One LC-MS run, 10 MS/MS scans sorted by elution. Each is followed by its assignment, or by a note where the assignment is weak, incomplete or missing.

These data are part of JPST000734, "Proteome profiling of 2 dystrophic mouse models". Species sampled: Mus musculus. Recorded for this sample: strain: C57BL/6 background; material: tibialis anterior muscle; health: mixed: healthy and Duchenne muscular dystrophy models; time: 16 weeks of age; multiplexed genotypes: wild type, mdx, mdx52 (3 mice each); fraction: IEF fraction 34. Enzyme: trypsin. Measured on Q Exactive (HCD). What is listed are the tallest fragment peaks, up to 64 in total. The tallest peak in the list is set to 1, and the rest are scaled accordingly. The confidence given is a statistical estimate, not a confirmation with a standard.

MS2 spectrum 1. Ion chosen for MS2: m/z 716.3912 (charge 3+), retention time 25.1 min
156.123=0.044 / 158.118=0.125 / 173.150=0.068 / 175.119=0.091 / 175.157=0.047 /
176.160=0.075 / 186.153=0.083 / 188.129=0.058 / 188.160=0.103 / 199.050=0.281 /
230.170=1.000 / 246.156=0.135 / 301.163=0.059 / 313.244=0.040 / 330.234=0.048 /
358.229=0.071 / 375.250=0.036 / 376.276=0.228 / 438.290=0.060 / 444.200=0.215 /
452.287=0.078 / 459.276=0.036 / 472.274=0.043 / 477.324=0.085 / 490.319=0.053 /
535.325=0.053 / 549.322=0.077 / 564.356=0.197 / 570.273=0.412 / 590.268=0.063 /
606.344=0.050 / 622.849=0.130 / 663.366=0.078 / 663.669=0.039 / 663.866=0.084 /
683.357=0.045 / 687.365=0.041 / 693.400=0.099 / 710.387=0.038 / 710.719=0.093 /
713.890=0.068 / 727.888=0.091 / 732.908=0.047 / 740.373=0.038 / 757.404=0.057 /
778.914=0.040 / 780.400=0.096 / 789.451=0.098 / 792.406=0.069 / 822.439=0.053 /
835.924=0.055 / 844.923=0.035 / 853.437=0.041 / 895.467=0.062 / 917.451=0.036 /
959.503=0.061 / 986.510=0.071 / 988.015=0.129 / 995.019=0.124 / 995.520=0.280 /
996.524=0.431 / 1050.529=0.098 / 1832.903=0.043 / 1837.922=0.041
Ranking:
1. [TMT6plex]-QD[Dehydrated]DLGK[TMT6plex]GGNEESTK[TMT6plex] (0.45)
2. [TMT6plex]-QDD[Dehydrated]LGK[TMT6plex]GGNEESTK[TMT6plex] (0.45)
Positional isomers that this scan does not fully resolve.
Observed mass: 2146.152 Da
Peak identities (best match): {"y1 +K[TMT6plex]": 376.276, "y2 +T": 477.324, "y3 +S": 564.356, "y4 +E": 693.400, "y5 +E": 822.439, "y8 +GGN": 1050.529, "y10^2+ +GK[TMT6plex]": 732.908, "y11^2+ +L": 789.451, "y13^2+ +D[Dehydrated]D": 895.467, "b1 +[TMT6plex]-Q": 358.229, "b3 +D[Dehydrated]D": 570.273, "b4 +L": 683.357, "b5 +G": 740.373, "b6^2+ +K[TMT6plex]": 549.322, "b8^2+ +GG": 606.344, "b9^2+ +N": 663.366, "b10^2+ +E": 727.888, "b11^2+ +E": 792.406, "b12^2+ +S": 835.924, "a1": 330.234, "precursor-H2O^3+": 710.387, "precursor-NH3^3+": 710.719, "intact tag": 230.170, "b9^2+ isotope": 663.866}

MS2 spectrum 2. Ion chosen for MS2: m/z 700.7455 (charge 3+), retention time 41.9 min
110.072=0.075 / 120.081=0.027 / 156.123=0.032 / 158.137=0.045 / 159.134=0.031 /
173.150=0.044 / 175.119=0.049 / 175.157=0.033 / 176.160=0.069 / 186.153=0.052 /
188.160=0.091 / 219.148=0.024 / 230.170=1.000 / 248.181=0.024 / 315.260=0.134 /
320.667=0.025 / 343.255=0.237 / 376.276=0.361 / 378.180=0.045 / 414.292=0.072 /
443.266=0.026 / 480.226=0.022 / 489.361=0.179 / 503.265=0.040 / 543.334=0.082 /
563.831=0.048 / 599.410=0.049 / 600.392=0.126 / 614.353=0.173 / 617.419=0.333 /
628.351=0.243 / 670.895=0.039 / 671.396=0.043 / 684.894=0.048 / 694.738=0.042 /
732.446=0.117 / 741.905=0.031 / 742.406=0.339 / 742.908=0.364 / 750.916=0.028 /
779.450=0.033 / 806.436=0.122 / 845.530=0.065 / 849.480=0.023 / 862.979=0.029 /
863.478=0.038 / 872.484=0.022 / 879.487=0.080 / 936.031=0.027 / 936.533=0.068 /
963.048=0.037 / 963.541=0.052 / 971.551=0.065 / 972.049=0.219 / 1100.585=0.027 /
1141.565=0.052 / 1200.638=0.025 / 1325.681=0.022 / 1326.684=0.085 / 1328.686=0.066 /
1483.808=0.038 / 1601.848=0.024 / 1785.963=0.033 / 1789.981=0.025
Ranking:
1. [TMT6plex]-IAEK[TMT6plex]D[Dehydrated]EEIDQLK[TMT6plex] (0.75)
2. [TMT6plex]-IAEK[TMT6plex]DE[Dehydrated]EIDQLK[TMT6plex] (0.10)
Positional isomers that this scan does not fully resolve.
Observed mass: 2099.215 Da
Peak identities (best match): {"y1 +K[TMT6plex]": 376.276, "y2 +L": 489.361, "y3 +Q": 617.419, "y4 +D": 732.446, "y5 +I": 845.530, "y8 +D[Dehydrated]EE": 1200.638, "y9^2+ +K[TMT6plex]": 779.450, "y11^2+ +AE": 879.487, "b1 +[TMT6plex]-I": 343.255, "b2 +A": 414.292, "b3 +E": 543.334, "b6^2+ +K[TMT6plex]D[Dehydrated]E": 563.831, "b7^2+ +E": 628.351, "b8^2+ +I": 684.894, "b9 +D": 1483.808, "b9^2+": 742.406, "b10^2+ +Q": 806.436, "b11^2+ +L": 862.979, "y3-H2O": 599.410, "y3-NH3": 600.392, "a1": 315.260, "precursor-H2O^3+": 694.738, "intact tag": 230.170, "b9^2+ isotope": 742.908, "b11^2+ isotope": 863.478}

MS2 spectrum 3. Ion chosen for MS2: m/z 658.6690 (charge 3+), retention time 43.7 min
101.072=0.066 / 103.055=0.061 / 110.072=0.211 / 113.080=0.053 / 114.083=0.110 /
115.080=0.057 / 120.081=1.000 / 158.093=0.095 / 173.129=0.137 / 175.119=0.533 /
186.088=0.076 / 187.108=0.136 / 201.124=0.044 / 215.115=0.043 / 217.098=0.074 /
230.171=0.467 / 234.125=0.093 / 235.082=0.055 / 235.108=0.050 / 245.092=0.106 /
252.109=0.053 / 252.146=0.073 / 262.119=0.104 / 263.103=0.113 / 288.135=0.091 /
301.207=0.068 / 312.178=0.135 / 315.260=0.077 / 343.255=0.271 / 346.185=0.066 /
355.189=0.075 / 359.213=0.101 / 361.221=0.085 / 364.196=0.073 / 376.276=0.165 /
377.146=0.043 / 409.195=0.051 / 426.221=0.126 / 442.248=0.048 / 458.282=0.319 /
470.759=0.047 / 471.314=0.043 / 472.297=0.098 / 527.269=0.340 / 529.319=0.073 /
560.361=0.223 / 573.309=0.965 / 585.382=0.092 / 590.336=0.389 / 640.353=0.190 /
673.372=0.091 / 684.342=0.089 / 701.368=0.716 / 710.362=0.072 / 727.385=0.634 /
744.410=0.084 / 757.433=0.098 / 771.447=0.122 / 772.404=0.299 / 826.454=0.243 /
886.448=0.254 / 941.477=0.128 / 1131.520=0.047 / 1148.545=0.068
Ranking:
1. [TMT6plex]-LDDQANFN[Deamidated]VSLTNHR (0.99)
Modifications: a TMT 6/10/11-plex tag on the N-terminus and deamidation on N8
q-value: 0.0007
Observed mass: 1972.985 Da
Residues whose order the peaks leave open: none
Peak identities: {"y1 +R": 175.119, "y2 +H": 312.178, "y3 +N": 426.221, "y4 +T": 527.269, "y5 +L": 640.353, "y6 +S": 727.385, "y6^2+": 364.196, "y7 +V": 826.454, "y8 +N[Deamidated]": 941.477, "b1 +[TMT6plex]-L": 343.255, "b2 +D": 458.282, "b3 +D": 573.309, "b4 +Q": 701.368, "b5 +A": 772.404, "b6 +N": 886.448, "b8 +FN[Deamidated]": 1148.545, "y1-NH3": 158.093, "y3-NH3": 409.195, "y6-NH3": 710.362, "y6-H2O^2+": 355.189, "b4-NH3": 684.342, "b8-NH3": 1131.520, "a1": 315.260, "a4": 673.372, "a5": 744.410, "int SL-CO": 173.129, "int AN": 186.088, "int VS": 187.108, "int SL": 201.124, "int NF-CO": 234.125, "int FN[Deamidated]-CO": 235.108, "int NH": 252.109, "int NF": 262.119, "int FN[Deamidated]": 263.103, "int NFN[Deamidated]": 377.146, "Imm-Q": 101.072, "Imm-H": 110.072, "Imm-F": 120.081, "intact tag": 230.171}

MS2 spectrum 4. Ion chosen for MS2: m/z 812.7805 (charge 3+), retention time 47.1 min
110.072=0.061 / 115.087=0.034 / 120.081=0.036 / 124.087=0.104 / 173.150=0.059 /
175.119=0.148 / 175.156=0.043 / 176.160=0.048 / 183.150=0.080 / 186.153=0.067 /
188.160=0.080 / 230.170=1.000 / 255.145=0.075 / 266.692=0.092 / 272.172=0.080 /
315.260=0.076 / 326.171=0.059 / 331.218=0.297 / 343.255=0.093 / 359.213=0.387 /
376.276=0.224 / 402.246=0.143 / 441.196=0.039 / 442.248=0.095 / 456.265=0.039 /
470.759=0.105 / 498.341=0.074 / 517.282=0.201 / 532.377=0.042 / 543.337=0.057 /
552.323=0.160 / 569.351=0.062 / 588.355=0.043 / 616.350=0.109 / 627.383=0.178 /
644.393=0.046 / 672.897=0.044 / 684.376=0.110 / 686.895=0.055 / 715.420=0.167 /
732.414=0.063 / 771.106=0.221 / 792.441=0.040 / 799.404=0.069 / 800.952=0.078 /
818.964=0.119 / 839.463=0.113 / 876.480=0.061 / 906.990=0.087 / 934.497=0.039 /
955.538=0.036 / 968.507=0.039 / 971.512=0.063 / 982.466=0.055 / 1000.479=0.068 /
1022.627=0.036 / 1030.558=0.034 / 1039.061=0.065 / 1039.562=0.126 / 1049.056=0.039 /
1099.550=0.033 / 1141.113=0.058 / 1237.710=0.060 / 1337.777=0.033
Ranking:
1. [TMT6plex]-EPLDDGGSVVTNYVVERK[TMT6plex] isolated at M+1 (0.99)
Modifications: a TMT 6/10/11-plex tag on the N-terminus and a TMT 6/10/11-plex tag on K18
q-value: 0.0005
Observed mass: 2435.320 Da (M+1 peak)
Residues whose order the peaks leave open: G6-S8, T11-N12, Y13-E16
Peak identities: {"y1 +K[TMT6plex]": 376.276, "y2 +R": 532.377, "y2^2+": 266.692, "y6": 1022.627, "y8 +TN": 1237.710, "y13^2+": 818.964, "y14^2+ +D": 876.480, "y17^2+ +PLD": 1039.061, "b1 +[TMT6plex]-E": 359.213, "b2 +P": 456.265, "b3 +L": 569.351, "b4 +D": 684.376, "b5 +D": 799.404, "b8 +GGS": 1000.479, "b9 +V": 1099.550, "y3-NH3": 644.393, "b8-H2O": 982.466, "int PLD": 326.171, "int PLDD": 441.196, "intact tag": 230.170, "y17^2+ isotope": 1039.562}

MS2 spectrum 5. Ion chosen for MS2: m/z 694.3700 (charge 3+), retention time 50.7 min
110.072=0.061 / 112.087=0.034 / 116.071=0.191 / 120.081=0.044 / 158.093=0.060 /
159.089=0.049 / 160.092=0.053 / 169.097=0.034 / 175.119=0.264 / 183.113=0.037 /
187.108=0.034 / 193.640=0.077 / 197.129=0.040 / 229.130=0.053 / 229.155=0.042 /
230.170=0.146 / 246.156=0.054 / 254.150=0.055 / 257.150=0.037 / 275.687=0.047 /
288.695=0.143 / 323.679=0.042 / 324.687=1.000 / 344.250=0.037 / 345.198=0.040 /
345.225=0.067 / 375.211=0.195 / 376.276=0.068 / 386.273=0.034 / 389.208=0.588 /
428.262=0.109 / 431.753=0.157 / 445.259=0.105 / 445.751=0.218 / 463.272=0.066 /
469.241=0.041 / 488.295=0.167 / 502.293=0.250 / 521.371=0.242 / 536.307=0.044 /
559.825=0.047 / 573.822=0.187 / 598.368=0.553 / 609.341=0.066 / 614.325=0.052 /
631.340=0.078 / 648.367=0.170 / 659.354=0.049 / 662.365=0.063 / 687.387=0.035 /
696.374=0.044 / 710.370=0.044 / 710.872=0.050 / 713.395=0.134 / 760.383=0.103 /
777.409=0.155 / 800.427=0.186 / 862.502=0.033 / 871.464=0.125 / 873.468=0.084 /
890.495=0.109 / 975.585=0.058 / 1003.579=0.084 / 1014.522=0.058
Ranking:
1. [TMT6plex]-RFDEILE[Methyl]ASDGIM[Oxidation]VAR (0.85)
2. none of these (0.15)
Modifications: a TMT 6/10/11-plex tag on the N-terminus, methylation on E7 and oxidation on M13
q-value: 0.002
Observed mass: 2080.088 Da
Residues whose order the peaks leave open: F2-D3, S9-D10, G11-M13
Peak identities: {"y1 +R": 175.119, "y2 +A": 246.156, "y3 +V": 345.225, "y6 +GIM[Oxidation]": 662.365, "b1 +[TMT6plex]-R": 386.273, "b1^2+": 193.640, "b3 +FD": 648.367, "b3^2+": 324.687, "b4 +E": 777.409, "b4^2+": 389.208, "b5 +I": 890.495, "b5^2+": 445.751, "b6 +L": 1003.579, "b6^2+": 502.293, "b7^2+ +E[Methyl]": 573.822, "b8^2+ +A": 609.341, "b10^2+ +SD": 710.370, "y1-NH3": 158.093, "y2-NH3": 229.130, "y4-CH4SO": 428.262, "y6-CH4SO": 598.368, "y7-CH4SO": 713.395, "y8-CH4SO": 800.427, "y9-CH4SO": 871.464, "y10-CH4SO": 1014.522, "b3-NH3": 631.340, "b4-NH3": 760.383, "b5-NH3": 873.468, "a5": 862.502, "a6": 975.585, "int LE[Methyl]-CO": 229.155, "int LE[Methyl]": 257.150, "Imm-R-NH3": 112.087, "Imm-F": 120.081, "intact tag": 230.170, "b10^2+ isotope": 710.872}

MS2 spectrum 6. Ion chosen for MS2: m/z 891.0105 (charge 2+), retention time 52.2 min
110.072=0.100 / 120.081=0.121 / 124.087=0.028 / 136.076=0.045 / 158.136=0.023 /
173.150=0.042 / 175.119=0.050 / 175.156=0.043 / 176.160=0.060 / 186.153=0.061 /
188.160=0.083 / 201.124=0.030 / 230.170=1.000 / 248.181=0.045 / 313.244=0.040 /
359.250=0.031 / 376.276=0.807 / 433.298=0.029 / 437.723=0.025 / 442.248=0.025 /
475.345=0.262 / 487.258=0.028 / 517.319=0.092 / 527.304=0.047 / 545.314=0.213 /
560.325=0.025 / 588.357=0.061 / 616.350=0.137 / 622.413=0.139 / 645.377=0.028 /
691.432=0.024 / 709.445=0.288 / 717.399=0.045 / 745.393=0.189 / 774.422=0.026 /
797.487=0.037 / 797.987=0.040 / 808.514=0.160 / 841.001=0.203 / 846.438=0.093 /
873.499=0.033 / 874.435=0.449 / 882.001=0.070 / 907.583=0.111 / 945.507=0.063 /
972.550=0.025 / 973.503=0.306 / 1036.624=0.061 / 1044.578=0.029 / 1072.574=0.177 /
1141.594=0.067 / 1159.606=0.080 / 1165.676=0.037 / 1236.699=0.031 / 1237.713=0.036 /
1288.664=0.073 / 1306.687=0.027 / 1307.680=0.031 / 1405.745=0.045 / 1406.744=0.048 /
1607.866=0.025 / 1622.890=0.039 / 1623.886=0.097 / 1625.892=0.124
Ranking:
1. [TMT6plex]-SK[Succinyl]AEEVVSFVK[TMT6plex] (0.90)
Modifications: a TMT 6/10/11-plex tag on the N-terminus, succinylation on K2 and a TMT 6/10/11-plex tag on K11
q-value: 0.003
Observed mass: 1780.006 Da
Residues whose order the peaks leave open: S1-K2
Peak identities: {"y1 +K[TMT6plex]": 376.276, "y2 +V": 475.345, "y3 +F": 622.413, "y4 +S": 709.445, "y5 +V": 808.514, "y6 +V": 907.583, "y7 +E": 1036.624, "y8 +E": 1165.676, "y9 +A": 1236.699, "b2 +[TMT6plex]-SK[Succinyl]": 545.314, "b3 +A": 616.350, "b4 +E": 745.393, "b5 +E": 874.435, "b5^2+": 437.723, "b6 +V": 973.503, "b6^2+": 487.258, "b7 +V": 1072.574, "b8 +S": 1159.606, "b10 +FV": 1405.745, "y1-NH3": 359.250, "y4-H2O": 691.432, "b2-H2O": 527.304, "b8-H2O": 1141.594, "b9-H2O": 1288.664, "a2": 517.319, "a3": 588.357, "a4": 717.399, "a5": 846.438, "a6": 945.507, "a7": 1044.578, "precursor-H2O^2+": 882.001, "Imm-F": 120.081, "intact tag": 230.170, "y9 isotope": 1237.713, "b10 isotope": 1406.744}

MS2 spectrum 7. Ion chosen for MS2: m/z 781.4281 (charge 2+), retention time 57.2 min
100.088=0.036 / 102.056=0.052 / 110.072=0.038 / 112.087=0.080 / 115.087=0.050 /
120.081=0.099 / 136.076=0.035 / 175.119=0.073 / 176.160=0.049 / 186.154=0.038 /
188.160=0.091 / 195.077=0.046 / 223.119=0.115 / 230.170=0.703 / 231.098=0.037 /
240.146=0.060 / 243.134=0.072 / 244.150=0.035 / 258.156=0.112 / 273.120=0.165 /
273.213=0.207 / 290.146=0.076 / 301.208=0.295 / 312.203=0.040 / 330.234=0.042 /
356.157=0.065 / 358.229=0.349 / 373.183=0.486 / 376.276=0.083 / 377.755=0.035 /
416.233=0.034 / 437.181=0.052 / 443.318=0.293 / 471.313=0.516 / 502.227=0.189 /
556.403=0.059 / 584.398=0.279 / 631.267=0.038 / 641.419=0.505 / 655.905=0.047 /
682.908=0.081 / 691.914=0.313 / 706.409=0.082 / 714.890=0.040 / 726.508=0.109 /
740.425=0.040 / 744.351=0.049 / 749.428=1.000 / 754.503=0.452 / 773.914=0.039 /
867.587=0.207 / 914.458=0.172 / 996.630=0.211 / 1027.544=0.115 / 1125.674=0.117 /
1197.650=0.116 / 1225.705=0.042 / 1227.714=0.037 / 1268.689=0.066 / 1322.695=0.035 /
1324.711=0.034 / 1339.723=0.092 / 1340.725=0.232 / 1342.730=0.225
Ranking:
1. [TMT6plex]-AGLLGLLEEM[Oxidation]RD (0.99)
Modifications: a TMT 6/10/11-plex tag on the N-terminus and oxidation on M10
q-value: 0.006
Observed mass: 1560.842 Da
Residues whose order the peaks leave open: R11-D12
Peak identities: {"y2 +RD": 290.146, "y3 +M[Oxidation]": 437.181, "b1 +[TMT6plex]-A": 301.208, "b2 +G": 358.229, "b3 +L": 471.313, "b4 +L": 584.398, "b5 +G": 641.419, "b6 +L": 754.503, "b7 +L": 867.587, "b8 +E": 996.630, "b9 +E": 1125.674, "y2-NH3": 273.120, "y3-CH4SO": 373.183, "y4-CH4SO": 502.227, "y5-CH4SO": 631.267, "y6-CH4SO": 744.351, "y8-CH4SO": 914.458, "y9-CH4SO": 1027.544, "y11-CH4SO": 1197.650, "a1": 273.213, "a2": 330.234, "a3": 443.318, "a4": 556.403, "a6": 726.508, "precursor-CH4SO^2+": 749.428, "Imm-E": 102.056, "Imm-R-NH3": 112.087, "intact tag": 230.170}

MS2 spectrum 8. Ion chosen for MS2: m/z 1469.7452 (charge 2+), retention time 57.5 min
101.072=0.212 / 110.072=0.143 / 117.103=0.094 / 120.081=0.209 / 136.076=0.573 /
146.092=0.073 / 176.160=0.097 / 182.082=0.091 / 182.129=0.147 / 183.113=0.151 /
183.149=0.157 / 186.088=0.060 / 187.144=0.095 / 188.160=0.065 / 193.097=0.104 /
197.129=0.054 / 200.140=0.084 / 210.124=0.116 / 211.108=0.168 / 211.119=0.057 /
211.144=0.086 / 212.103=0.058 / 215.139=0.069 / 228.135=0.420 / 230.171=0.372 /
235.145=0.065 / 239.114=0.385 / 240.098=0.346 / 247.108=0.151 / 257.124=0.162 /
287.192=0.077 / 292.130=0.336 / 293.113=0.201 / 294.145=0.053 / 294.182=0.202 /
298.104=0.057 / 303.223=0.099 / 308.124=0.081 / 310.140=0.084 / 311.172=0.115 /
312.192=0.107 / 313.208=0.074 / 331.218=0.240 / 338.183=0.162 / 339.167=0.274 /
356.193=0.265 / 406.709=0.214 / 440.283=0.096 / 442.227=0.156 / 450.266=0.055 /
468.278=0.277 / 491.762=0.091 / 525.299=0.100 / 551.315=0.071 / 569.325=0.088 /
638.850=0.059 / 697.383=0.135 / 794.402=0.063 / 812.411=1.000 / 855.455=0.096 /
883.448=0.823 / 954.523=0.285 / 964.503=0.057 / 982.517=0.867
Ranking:
1. [TMT6plex]-THTQDAVPLTLGQEFSGYVQQVQY (0.90)
Modifications: a TMT 6/10/11-plex tag on the N-terminus
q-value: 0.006
Observed mass: 2937.476 Da
Residues whose order the peaks leave open: P8-V22
Peak identities: {"y1 +Y": 182.082, "y2 +Q": 310.140, "b1 +[TMT6plex]-T": 331.218, "b2 +H": 468.278, "b3 +T": 569.325, "b4 +Q": 697.383, "b5 +D": 812.411, "b6 +A": 883.448, "b7 +V": 982.517, "y2-H2O": 292.130, "y2-NH3": 293.113, "b2-H2O": 450.266, "b3-H2O": 551.315, "b5-H2O": 794.402, "b7-H2O": 964.503, "a1": 303.223, "a2": 440.283, "a6": 855.455, "a7": 954.523, "int PL-CO": 183.149, "int GQ": 186.088, "int LT-CO": 187.144, "int VP": 197.129, "int VQ-CO": 200.140, "int HT-CO": 211.119, "int PL": 211.144, "int LT": 215.139, "int VQ": 228.135, "int HT": 239.114, "int QQ": 257.124, "int PLT-H2O": 294.182, "int SGY": 308.124, "int PLT": 312.192, "int VQQ": 356.193, "Imm-Q": 101.072, "Imm-H": 110.072, "Imm-F": 120.081, "Imm-Y": 136.076, "intact tag": 230.171}

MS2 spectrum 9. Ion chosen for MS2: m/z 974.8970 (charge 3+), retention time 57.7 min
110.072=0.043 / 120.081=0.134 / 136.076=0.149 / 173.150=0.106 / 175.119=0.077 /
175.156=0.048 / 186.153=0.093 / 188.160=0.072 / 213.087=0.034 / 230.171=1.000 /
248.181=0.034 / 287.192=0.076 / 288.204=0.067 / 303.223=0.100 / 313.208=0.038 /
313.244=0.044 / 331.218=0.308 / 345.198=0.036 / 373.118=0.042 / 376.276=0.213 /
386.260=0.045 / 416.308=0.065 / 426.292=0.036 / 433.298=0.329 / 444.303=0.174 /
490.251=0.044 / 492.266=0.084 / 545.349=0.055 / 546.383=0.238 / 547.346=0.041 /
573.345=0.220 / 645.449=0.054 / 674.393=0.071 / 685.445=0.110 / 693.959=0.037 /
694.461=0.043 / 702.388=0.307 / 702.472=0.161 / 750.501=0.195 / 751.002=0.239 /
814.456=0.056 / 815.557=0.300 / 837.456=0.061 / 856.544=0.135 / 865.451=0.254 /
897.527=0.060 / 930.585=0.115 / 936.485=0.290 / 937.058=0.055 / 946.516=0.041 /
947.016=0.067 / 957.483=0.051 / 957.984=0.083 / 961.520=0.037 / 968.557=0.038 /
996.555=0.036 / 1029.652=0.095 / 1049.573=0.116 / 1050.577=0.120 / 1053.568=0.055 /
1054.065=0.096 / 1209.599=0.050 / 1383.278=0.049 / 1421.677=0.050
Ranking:
1. [TMT6plex]-TIEEYAIC[Carbamidomethyl]PDLK[TMT6plex]VDLGVLGK[TMT6plex] isolated at M+2 (0.99)
Modifications: a TMT 6/10/11-plex tag on the N-terminus, carbamidomethylation on C8, a TMT 6/10/11-plex tag on K12 and a TMT 6/10/11-plex tag on K20
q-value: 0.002
Observed mass: 2921.669 Da (M+2 peak)
Residues whose order the peaks leave open: P9-D10
Peak identities: {"y1 +K[TMT6plex]": 376.276, "y2 +G": 433.298, "y3 +L": 546.383, "y4 +V": 645.449, "y5 +G": 702.472, "y6 +L": 815.557, "y7 +D": 930.585, "y8 +V": 1029.652, "y9^2+ +K[TMT6plex]": 693.959, "y10^2+ +L": 750.501, "y12^2+ +PD": 856.544, "b1 +[TMT6plex]-T": 331.218, "b2 +I": 444.303, "b3 +E": 573.345, "b4 +E": 702.388, "b5 +Y": 865.451, "b6 +A": 936.485, "b7 +I": 1049.573, "b8 +C[Carbamidomethyl]": 1209.599, "b10 +PD": 1421.677, "b12^2+ +LK[TMT6plex]": 946.516, "b14^2+ +VD": 1053.568, "y5-NH3": 685.445, "b2-H2O": 426.292, "a1": 303.223, "a2": 416.308, "a3": 545.349, "a4": 674.393, "a5": 837.456, "precursor-NH3^3+": 968.557, "int PD": 213.087, "int C[Carbamidomethyl]PD": 373.118, "int PDLK[TMT6plex]VD": 897.527, "Imm-Y": 136.076, "intact tag": 230.171, "y9^2+ isotope": 694.461, "y10^2+ isotope": 751.002, "b12^2+ isotope": 947.016, "b7 isotope": 1050.577, "b14^2+ isotope": 1054.065}

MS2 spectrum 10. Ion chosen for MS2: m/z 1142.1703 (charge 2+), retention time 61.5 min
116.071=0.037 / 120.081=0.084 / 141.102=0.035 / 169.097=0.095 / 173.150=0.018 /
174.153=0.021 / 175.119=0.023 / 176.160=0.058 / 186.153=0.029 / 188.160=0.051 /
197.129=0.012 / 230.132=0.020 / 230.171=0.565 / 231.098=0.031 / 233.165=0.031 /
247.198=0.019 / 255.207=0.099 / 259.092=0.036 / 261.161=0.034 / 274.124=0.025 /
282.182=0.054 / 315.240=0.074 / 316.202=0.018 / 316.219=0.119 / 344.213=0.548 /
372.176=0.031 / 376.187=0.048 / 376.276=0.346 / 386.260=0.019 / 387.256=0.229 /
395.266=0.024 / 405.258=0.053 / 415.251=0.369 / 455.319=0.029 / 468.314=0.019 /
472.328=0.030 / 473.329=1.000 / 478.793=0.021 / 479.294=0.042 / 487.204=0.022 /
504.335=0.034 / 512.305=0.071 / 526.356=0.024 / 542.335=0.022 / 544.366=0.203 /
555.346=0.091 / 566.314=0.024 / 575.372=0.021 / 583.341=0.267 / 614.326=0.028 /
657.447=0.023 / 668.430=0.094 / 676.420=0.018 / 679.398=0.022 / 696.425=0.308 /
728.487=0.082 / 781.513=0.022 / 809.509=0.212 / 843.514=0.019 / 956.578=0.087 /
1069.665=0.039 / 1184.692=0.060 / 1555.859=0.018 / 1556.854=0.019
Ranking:
1. [TMT6plex]-NAPAIIFIDE[Methyl]LDAIAPK[TMT6plex] (0.85)
2. none of these (0.15)
Modifications: a TMT 6/10/11-plex tag on the N-terminus, methylation on E10 and a TMT 6/10/11-plex tag on K17
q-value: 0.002
Observed mass: 2282.326 Da
Residues whose order the peaks leave open: E10-L11
Peak identities: {"y1 +K[TMT6plex]": 376.276, "y2 +P": 473.329, "y3 +A": 544.366, "y4 +I": 657.447, "y5 +A": 728.487, "y6 +D": 843.514, "b1 +[TMT6plex]-N": 344.213, "b2 +A": 415.251, "b3 +P": 512.305, "b4 +A": 583.341, "b5 +I": 696.425, "b6 +I": 809.509, "b7 +F": 956.578, "b8 +I": 1069.665, "b9 +D": 1184.692, "b12 +E[Methyl]LD": 1555.859, "y2-H2O": 455.319, "y3-H2O": 526.356, "b4-NH3": 566.314, "b5-NH3": 679.398, "a1": 316.219, "a2": 387.256, "a4": 555.346, "a5": 668.430, "a6": 781.513, "int AP-CO": 141.102, "int AP": 169.097, "int DE[Methyl]-CO": 231.098, "int IF-CO": 233.165, "int DE[Methyl]": 259.092, "int IF": 261.161, "int PAI": 282.182, "int IDE[Methyl]": 372.176, "int FID": 376.187, "int PAII": 395.266, "int DE[Methyl]LD": 487.204, "int PAIIF": 542.335, "Imm-F": 120.081, "intact tag": 230.171, "b12 isotope": 1556.854}